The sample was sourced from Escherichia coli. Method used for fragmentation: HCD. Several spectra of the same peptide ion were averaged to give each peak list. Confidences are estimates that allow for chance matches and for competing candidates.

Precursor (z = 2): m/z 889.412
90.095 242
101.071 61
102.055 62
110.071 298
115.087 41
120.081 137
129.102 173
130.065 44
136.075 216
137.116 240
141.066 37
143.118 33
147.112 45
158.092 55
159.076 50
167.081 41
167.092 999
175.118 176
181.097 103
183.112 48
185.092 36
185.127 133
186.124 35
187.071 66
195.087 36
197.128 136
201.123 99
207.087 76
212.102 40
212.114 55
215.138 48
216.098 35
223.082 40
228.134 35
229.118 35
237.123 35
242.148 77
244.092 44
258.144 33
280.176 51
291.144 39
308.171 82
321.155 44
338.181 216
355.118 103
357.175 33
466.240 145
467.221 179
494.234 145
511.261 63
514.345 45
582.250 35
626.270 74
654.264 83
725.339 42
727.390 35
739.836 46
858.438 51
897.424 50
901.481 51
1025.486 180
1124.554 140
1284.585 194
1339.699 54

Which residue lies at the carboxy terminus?
R = arginine.

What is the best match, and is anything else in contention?
1) GELH(cam)C(cam)VGATTLDEYR (confidence 90%)
2) (cam)-GELHC(cam)VGATTLDEYR (confidence 5%)

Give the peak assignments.
102.055 is imm(E), 110.071 is imm(H), 136.075 is imm(Y), 158.092 is y1-NH3, 159.076 is a2, 175.118 is y1, 187.071 is b2, 228.134 is int. VGA, 321.155 is y2-NH3, 338.181 is y2, 466.240 is a4, 467.221 is y3, 494.234 is b4, 582.250 is y4, 626.270 is a5, 654.264 is b5, 739.836 is y12++, 897.424 is y7, 1025.486 is y9, 1124.554 is y10, 1284.585 is y11

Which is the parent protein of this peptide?
Chaperone protein ClpB (clpB, P63284), residues 306 to 320.